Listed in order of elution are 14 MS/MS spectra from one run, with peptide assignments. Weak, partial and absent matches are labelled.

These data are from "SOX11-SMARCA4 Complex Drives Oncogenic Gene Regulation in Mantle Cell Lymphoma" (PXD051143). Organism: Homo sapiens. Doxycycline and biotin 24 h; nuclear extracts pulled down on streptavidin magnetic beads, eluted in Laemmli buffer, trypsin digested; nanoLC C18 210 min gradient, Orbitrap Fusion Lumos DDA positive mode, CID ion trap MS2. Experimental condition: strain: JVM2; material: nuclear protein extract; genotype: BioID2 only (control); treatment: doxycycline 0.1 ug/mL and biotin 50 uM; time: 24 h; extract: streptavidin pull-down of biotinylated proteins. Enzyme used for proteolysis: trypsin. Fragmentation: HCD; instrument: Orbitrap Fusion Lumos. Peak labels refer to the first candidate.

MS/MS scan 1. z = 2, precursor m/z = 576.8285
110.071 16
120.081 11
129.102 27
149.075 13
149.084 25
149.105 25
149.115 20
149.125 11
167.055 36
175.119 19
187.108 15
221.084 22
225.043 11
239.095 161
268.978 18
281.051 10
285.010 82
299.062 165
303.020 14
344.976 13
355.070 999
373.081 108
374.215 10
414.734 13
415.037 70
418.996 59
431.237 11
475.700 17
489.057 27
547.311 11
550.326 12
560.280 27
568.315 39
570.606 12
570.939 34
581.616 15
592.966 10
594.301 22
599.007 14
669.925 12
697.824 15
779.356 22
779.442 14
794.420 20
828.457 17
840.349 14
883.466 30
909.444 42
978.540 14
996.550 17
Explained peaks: 175.119 -> y_1 +R, 374.215 -> y_3 +QA, 883.466 -> y_8, 996.550 -> y_9 +I, 779.442 -> b_7, 978.540 -> b_9 +QA, 568.315 -> p-NH3++
Best hit: RIPVSPEQAR, 90%
Mods: none | Precursor error: +1.2 ppm | Backbone bonds with an ion: 4 of 9

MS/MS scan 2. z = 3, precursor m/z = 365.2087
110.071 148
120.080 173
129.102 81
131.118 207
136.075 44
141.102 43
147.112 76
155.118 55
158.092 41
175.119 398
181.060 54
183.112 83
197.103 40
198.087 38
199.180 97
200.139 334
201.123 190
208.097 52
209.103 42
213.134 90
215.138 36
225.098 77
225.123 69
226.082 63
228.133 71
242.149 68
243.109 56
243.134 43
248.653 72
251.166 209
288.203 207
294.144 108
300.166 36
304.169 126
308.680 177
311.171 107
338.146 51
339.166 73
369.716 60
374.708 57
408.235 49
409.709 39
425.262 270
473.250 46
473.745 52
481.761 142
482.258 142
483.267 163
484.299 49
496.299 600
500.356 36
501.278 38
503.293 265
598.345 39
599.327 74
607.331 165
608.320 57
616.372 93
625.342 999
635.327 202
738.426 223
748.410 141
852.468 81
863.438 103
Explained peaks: 175.119 -> y_1 +R, 288.203 -> y_2 +L, 425.262 -> y_3 +H, 213.134 -> y_3++, 496.299 -> y_4 +A, 248.653 -> y_4++, 625.342 -> y_5 +E, 738.426 -> y_6 +I, 369.716 -> y_6++, 852.468 -> y_7 +N, 242.149 -> b_2 +LQ, 158.092 -> y_1-NH3, 408.235 -> y_3-NH3, 607.331 -> y_5-H2O, 608.320 -> y_5-NH3, 304.169 -> y_5-H2O++, 481.761 -> y_8-H2O++, 482.258 -> y_8-NH3++, 225.123 -> b_2-NH3, 339.166 -> b_3-NH3, 200.139 -> int. NI-CO, 209.103 -> int. AH, 215.138 -> int. IE-CO, 228.133 -> int. NI, 243.109 -> int. QN, 243.134 -> int. IE, 338.146 -> int. EAH, 110.071 -> imm. H
Best hit: LQNIEAHLR, 99%
Mods: none | Precursor error: +0.3 ppm | Backbone bonds with an ion: 7 of 8

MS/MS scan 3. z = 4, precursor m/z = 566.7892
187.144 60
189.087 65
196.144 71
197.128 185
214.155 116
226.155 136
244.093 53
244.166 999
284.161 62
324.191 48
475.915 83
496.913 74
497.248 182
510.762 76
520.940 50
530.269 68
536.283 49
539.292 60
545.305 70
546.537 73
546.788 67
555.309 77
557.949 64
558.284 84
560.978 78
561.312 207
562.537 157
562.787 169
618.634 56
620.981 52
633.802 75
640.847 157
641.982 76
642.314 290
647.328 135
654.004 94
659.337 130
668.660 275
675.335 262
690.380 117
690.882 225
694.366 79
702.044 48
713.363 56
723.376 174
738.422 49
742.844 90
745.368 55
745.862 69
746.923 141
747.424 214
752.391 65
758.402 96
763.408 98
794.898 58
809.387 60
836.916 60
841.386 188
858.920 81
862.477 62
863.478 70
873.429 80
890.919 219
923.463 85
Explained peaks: 244.166 -> y_2 +PK, 558.284 -> y_5 +AQD, 659.337 -> y_6 +T, 758.402 -> y_7 +V, 873.429 -> y_8 +D, 742.844 -> y_13++, 641.982 -> y_17+++, 226.155 -> y_2-H2O, 642.314 -> y_6-NH3, 324.191 -> b_3-NH3, 763.408 -> b_7-NH3, 862.477 -> b_8-NH3, 545.305 -> b_10-H2O++, 745.368 -> b_13-NH3++, 794.898 -> b_14-NH3++, 214.155 -> a_2, 562.537 -> p-NH3++++, 562.787 -> p-NH3++++ iso1
Best hit: QLVARPDVVEM[+15.9949]HDVTAQDPK, 90%
Mods: oxidation on M11 | Precursor error: +0.4 ppm | Backbone bonds with an ion: 7 of 19

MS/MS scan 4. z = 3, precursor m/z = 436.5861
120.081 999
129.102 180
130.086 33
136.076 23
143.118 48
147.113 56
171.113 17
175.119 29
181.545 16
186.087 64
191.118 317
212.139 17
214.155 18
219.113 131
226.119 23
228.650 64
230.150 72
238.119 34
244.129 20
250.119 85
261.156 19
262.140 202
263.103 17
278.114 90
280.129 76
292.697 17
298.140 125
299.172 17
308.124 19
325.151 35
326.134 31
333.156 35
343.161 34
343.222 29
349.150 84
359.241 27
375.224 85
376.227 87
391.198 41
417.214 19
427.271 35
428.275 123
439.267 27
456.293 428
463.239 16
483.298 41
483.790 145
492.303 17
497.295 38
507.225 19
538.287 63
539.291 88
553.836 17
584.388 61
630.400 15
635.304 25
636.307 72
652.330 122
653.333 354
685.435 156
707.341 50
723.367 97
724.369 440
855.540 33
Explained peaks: 175.119 -> y_1 +R, 456.293 -> y_4 +APL, 228.650 -> y_4++, 584.388 -> y_5 +K, 292.697 -> y_5++, 226.119 -> b_3 +APG, 724.369 -> b_8, 439.267 -> y_4-NH3, 707.341 -> b_8-NH3
Best hit: APGESPKGKAPLR, 80%
Probably co-isolated: FANYIDK [z=2] - 147.113 -> y_1, 219.113 -> b_2, 262.140 -> y_2, 333.156 -> b_3, 375.224 -> y_3, 538.287 -> y_4, 652.330 -> y_5, 723.367 -> y_6

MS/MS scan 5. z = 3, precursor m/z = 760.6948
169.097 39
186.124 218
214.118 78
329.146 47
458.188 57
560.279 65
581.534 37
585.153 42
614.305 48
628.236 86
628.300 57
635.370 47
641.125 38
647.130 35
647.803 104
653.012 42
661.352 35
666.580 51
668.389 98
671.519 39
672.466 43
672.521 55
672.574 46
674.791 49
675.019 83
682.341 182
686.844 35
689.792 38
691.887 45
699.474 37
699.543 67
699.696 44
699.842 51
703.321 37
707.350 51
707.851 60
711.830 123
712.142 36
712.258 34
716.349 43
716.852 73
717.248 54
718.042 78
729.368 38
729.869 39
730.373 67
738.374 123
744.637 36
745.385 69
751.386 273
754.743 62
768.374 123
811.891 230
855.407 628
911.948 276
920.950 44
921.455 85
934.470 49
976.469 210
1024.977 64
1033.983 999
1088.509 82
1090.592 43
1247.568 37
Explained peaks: 934.470 -> y_9, 647.803 -> y_13++, 711.830 -> y_14++ +Q, 768.374 -> y_15++ +L, 811.891 -> y_16++ +S, 855.407 -> y_17++ +S, 911.948 -> y_18++ +L, 976.469 -> y_19++ +E, 1033.983 -> y_20++ +D, 214.118 -> b_2 +NV, 329.146 -> b_3 +D, 458.188 -> b_4 +E, 729.368 -> y_7-NH3, 703.321 -> y_14-NH3++, 1024.977 -> y_20-H2O++, 186.124 -> a_2
Best hit: NVDELSSLQSSADTSSSRPGSR, 90%
Mods: none | Precursor error: +0.0 ppm | Backbone bonds with an ion: 9 of 21

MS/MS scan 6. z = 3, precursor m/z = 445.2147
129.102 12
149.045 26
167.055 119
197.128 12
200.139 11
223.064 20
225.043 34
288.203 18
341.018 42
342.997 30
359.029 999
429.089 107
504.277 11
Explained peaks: 200.139 -> a_2
Best hit: NLNFEQHFER, 60%

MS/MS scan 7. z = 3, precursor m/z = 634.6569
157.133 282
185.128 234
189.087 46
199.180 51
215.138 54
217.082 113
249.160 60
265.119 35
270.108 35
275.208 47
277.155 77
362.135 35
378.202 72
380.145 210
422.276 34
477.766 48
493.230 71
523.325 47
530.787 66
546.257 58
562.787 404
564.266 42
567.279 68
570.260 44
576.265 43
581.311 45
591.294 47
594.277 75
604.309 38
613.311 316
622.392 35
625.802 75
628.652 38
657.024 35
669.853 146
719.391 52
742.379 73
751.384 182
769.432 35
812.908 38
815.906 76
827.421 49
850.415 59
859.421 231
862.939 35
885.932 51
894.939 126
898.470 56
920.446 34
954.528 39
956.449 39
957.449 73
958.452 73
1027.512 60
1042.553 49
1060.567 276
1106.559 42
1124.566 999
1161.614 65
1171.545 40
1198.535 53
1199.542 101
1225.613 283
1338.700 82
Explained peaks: 275.208 -> y_2 +KK, 422.276 -> y_3 +F, 523.325 -> y_4 +T, 622.392 -> y_5 +V, 769.432 -> y_6 +M[+15.9949], 898.470 -> y_7 +E, 1027.512 -> y_8 +E, 1124.566 -> y_9 +P, 562.787 -> y_9++, 1225.613 -> y_10 +T, 613.311 -> y_10++, 1338.700 -> y_11 +L, 669.853 -> y_11++, 751.384 -> y_12++ +Y, 815.906 -> y_13++ +E, 859.421 -> y_14++ +S, 894.939 -> y_15++ +A, 185.128 -> b_2 +LA, 564.266 -> b_5 +SEY, 1060.567 -> y_9-CH4SO, 1106.559 -> y_9-H2O, 530.787 -> y_9-CH4SO++, 1161.614 -> y_10-CH4SO, 581.311 -> y_10-CH4SO++, 604.309 -> y_10-H2O++, 742.379 -> y_12-H2O++, 827.421 -> y_14-CH4SO++, 850.415 -> y_14-H2O++, 862.939 -> y_15-CH4SO++, 885.932 -> y_15-H2O++, 546.257 -> b_5-H2O, 157.133 -> a_2, 628.652 -> p-H2O+++, 189.087 -> int. SE-CO, 215.138 -> int. LT, 217.082 -> int. SE, 249.160 -> int. YL-CO, 277.155 -> int. YL, 362.135 -> int. SEY-H2O, 378.202 -> int. YLT, 380.145 -> int. SEY, 493.230 -> int. SEYL
Best hit: LASEYLTPEEM[+15.9949]VTFKK, 99%
Mods: oxidation on M11 | Precursor error: -0.2 ppm | Backbone bonds with an ion: 14 of 15

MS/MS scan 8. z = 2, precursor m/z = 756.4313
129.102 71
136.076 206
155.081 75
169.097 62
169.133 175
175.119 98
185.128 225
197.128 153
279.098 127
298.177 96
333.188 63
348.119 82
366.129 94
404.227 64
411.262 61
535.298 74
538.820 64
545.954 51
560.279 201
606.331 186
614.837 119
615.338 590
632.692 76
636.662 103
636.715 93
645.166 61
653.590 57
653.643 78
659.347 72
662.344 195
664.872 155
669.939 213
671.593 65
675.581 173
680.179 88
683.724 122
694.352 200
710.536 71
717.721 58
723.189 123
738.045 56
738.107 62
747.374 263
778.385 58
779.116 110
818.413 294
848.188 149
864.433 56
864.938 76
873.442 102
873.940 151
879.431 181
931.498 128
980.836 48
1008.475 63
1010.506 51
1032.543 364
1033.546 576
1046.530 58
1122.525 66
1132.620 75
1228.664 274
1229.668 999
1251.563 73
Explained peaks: 175.119 -> y_1 +R, 333.188 -> y_3 +GT, 404.227 -> y_4 +A, 747.374 -> y_7 +SQQ, 818.413 -> y_8 +A, 931.498 -> y_9 +L, 1032.543 -> y_10 +T, 1228.664 -> y_12 +PV, 614.837 -> y_12++, 185.128 -> b_2 +LA, 298.177 -> int. PVT, 411.262 -> int. PVTL
Best hit: LAVPVTLASQQAGTR, 99%
Mods: none | Precursor error: +0.9 ppm | Backbone bonds with an ion: 9 of 14

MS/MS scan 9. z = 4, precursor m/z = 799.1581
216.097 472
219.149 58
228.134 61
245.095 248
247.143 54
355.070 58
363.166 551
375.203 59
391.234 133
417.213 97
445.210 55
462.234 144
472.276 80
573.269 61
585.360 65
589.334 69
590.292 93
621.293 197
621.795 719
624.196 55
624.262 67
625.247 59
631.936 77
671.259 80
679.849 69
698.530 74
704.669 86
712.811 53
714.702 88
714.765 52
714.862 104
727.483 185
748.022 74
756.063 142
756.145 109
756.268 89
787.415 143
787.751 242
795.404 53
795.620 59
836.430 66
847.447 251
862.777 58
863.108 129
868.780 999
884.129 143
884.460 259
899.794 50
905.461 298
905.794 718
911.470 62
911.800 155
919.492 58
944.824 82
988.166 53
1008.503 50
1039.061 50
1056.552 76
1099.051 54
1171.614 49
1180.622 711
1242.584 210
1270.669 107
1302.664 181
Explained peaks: 391.234 -> y_3 +PFK, 589.334 -> y_5 +PT, 919.492 -> y_8 +TTQ, 1056.552 -> y_9 +H, 1039.061 -> y_19++, 1180.622 -> y_22++ +PGE, 787.415 -> y_22+++, 836.430 -> y_23+++ +M[+15.9949], 1302.664 -> y_24++ +P, 868.780 -> y_24+++, 911.470 -> y_25+++ +Q, 216.097 -> b_2 +TN, 363.166 -> b_3 +F, 462.234 -> b_4 +V, 590.292 -> b_5 +Q, 1171.614 -> y_22-H2O++, 1270.669 -> y_24-CH4SO++, 445.210 -> b_4-NH3, 573.269 -> b_5-NH3, 375.203 -> int. FVQ, 787.751 -> y_22+++ iso1, 911.800 -> y_25+++ iso1
Best hit: TNFVQPM[+15.9949]PGEGLRPSLPTQAHTTQPTPFK, 90%
Mods: oxidation on M7 | Precursor error: +0.2 ppm | Backbone bonds with an ion: 11 of 28

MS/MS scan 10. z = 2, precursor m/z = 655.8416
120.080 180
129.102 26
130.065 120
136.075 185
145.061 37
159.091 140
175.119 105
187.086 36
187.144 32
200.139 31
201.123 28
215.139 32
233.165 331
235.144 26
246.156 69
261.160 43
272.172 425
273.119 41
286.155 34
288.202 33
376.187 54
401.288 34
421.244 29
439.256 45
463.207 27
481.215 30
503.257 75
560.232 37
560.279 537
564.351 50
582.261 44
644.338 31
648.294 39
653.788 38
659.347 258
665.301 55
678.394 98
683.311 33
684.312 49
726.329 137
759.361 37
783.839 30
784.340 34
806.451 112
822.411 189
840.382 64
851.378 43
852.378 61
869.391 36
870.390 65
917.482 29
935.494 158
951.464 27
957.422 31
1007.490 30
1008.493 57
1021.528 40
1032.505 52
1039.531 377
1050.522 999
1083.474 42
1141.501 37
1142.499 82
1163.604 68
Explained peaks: 175.119 -> y_1 +R, 288.202 -> y_2 +L, 401.288 -> y_3 +I, 564.351 -> y_4 +Y, 678.394 -> y_5 +N, 806.451 -> y_6 +Q, 935.494 -> y_7 +E, 1050.522 -> y_8 +D, 1163.604 -> y_9 +I, 261.160 -> b_2 +FI, 376.187 -> b_3 +D, 917.482 -> y_7-H2O, 1032.505 -> y_8-H2O, 233.165 -> a_2, 120.080 -> imm. F, 136.075 -> imm. Y
Best hit: FIDEQNYILR, 99%
Mods: none | Precursor error: +1.5 ppm | Backbone bonds with an ion: 9 of 9
Probably co-isolated: NAHSATTWSGQYVGGAEAR [z=3] - 246.156 -> y_2, 481.215 -> b_5, 503.257 -> y_5, 560.279 -> y_6, 582.261 -> b_6, 659.347 -> y_7, 683.311 -> b_7, 822.411 -> y_8, 869.391 -> b_8, 1007.490 -> y_10, 1141.501 -> b_11

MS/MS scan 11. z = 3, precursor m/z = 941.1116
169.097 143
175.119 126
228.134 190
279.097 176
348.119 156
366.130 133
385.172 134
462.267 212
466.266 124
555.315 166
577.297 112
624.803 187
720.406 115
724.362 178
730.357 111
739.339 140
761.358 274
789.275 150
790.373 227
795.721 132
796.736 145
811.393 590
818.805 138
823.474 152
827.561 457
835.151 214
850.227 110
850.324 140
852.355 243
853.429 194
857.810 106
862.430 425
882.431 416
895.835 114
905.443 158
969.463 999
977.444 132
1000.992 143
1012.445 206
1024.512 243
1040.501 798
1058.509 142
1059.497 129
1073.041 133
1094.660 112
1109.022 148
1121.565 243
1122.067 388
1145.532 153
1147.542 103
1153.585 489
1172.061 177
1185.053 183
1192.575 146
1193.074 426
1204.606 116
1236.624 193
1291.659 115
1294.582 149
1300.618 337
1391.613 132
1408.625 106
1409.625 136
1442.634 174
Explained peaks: 175.119 -> y_1 +R, 462.267 -> y_4 +STV, 577.297 -> y_5 +D, 724.362 -> y_6 +F, 811.393 -> y_7 +S, 882.431 -> y_8 +A, 969.463 -> y_9 +S, 1040.501 -> y_10 +A, 1153.585 -> y_11 +L, 1300.618 -> y_12 +M[+15.9949], 905.443 -> y_17++, 1012.445 -> b_10, 1294.582 -> b_13 +PNA, 1408.625 -> b_14 +N, 1236.624 -> y_12-CH4SO, 1409.625 -> b_14 iso1
Best hit: WSPTGPGTNNPNANLM[+15.9949]LASASFDSTVR, 99%
Mods: oxidation on M16 | Precursor error: -0.3 ppm | Backbone bonds with an ion: 13 of 26

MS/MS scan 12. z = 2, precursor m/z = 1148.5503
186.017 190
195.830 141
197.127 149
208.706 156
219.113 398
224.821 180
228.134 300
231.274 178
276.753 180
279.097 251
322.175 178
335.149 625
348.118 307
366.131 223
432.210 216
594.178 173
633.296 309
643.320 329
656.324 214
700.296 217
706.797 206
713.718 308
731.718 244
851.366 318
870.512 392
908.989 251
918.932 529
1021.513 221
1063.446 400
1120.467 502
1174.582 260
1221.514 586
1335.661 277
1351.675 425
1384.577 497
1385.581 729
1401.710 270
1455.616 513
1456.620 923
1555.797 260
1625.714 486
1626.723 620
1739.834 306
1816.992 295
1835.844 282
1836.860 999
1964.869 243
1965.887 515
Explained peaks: 335.149 -> y_2 +C[+57.0215]R, 851.366 -> y_7, 1063.446 -> y_9 +PD, 1120.467 -> y_10 +G, 1221.514 -> y_11 +T, 1384.577 -> y_12 +Y, 1455.616 -> y_13 +A, 1625.714 -> y_15 +GL, 1835.844 -> y_17 +PL, 219.113 -> b_2 +AF, 1385.581 -> y_12 iso1, 1626.723 -> y_15 iso1
Best hit: AFLEPLGLAYTGPDNSSIDC[+57.0215]R, 99%
Mods: carbamidomethylation on C20 | Precursor error: +0.8 ppm | Backbone bonds with an ion: 10 of 20

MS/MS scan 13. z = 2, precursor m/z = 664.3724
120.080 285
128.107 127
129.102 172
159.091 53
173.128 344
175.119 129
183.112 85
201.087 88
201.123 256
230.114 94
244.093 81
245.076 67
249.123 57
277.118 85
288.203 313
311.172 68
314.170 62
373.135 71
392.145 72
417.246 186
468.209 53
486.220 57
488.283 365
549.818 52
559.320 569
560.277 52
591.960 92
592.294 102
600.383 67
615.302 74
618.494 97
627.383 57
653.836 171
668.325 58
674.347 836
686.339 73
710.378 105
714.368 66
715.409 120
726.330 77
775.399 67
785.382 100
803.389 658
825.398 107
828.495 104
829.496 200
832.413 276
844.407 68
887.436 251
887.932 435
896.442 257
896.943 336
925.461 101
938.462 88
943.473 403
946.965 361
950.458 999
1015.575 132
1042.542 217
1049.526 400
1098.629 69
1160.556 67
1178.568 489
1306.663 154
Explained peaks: 175.119 -> y_1 +R, 600.383 -> y_6, 715.409 -> y_7 +D, 828.495 -> y_8 +L, 201.087 -> b_2 +AE, 314.170 -> b_3 +L, 785.382 -> b_7, 159.091 -> imm. W
Best hit: AELWLDGALLAR, 90%
Mods: none | Precursor error: +0.5 ppm | Backbone bonds with an ion: 7 of 11
Probably co-isolated: VTQDELKEVFEDAAEIR [z=3] - 201.123 -> b_2, 288.203 -> y_2, 417.246 -> y_3, 488.283 -> y_4, 559.320 -> y_5, 674.347 -> y_6, 686.339 -> b_6, 803.389 -> y_7, 943.473 -> b_8, 950.458 -> y_8, 1042.542 -> b_9, 1049.526 -> y_9, 1178.568 -> y_10, 1306.663 -> y_11

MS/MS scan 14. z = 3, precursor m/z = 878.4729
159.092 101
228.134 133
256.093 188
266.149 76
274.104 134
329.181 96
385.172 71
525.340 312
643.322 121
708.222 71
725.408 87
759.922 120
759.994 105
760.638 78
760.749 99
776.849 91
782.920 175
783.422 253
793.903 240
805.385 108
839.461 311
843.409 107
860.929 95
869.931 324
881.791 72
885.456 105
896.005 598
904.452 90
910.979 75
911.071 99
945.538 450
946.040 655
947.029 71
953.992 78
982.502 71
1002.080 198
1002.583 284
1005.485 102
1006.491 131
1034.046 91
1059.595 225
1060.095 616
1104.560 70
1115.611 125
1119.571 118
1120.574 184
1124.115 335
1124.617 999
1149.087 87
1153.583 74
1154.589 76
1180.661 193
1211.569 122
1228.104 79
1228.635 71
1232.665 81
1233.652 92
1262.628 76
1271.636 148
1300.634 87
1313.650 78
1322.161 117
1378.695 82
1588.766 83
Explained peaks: 525.340 -> y_5, 725.408 -> y_13++, 782.920 -> y_14++ +D, 839.461 -> y_15++ +L, 896.005 -> y_16++ +L, 945.538 -> y_17++ +V, 1002.080 -> y_18++ +L, 1059.595 -> y_19++ +D, 1124.115 -> y_20++ +E, 1180.661 -> y_21++ +I, 274.104 -> b_3 +GSE, 843.409 -> b_8, 1313.650 -> b_12, 1115.611 -> y_20-NH3++, 256.093 -> b_3-H2O, 266.149 -> int. PPA, 783.422 -> y_14++ iso1, 946.040 -> y_17++ iso1, 1002.583 -> y_18++ iso1
Best hit: GSEIEDLVLLDEESRPVNLPPALK, 90%
Mods: none | Precursor error: +0.3 ppm | Backbone bonds with an ion: 11 of 23